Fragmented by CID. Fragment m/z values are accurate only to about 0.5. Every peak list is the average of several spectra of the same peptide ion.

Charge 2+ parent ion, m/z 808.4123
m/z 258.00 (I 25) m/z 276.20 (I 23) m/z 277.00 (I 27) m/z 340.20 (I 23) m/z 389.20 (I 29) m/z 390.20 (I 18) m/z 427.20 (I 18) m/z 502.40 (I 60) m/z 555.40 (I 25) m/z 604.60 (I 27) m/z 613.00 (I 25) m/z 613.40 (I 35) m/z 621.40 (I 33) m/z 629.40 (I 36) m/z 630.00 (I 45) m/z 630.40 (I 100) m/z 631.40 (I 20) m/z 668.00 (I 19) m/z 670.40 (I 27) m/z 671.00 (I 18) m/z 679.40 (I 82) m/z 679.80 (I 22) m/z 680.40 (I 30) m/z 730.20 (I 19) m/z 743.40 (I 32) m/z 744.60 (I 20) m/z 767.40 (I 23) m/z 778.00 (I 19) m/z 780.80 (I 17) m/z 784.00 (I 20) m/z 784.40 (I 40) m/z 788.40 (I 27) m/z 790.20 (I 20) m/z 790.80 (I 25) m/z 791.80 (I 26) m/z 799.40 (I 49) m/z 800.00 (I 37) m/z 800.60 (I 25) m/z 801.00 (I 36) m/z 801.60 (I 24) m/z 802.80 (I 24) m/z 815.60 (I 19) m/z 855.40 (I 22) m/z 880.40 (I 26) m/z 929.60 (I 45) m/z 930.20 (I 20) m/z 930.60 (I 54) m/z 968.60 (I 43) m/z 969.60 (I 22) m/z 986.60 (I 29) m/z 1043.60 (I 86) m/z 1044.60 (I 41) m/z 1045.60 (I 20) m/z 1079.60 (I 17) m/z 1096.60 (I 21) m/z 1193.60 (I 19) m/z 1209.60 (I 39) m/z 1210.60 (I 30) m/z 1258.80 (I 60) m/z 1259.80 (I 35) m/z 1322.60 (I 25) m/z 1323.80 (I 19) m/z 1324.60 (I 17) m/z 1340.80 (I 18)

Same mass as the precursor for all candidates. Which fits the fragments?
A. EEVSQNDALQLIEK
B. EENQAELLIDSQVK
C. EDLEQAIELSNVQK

Answer: A

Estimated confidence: very high, 99%
Fragment assignments: 276.20: y2; 389.20: y3; 502.40: y4; 630.40: y5; 743.40: y6; 929.60: y8; 1043.60: y9; 1258.80: y11; 630.00: y11²⁺; 679.40: y12²⁺; 986.60: b9; 340.20: b3-H2O; 427.20: b4-H2O; 555.40: b5-H2O; 784.40: b7-H2O; 855.40: b8-H2O; 1096.60: b10-H2O; 1209.60: b11-H2O; 1322.60: b12-H2O; 670.40: b6-NH3 or y12-H2O²⁺; 1340.80: b12 or y12-NH3; 799.40: p-H2O²⁺; 631.40: y5 13C; 744.60: y6 13C; 1044.60: y9 13C; 1210.60: b11-H2O 13C; 1259.80: y11 13C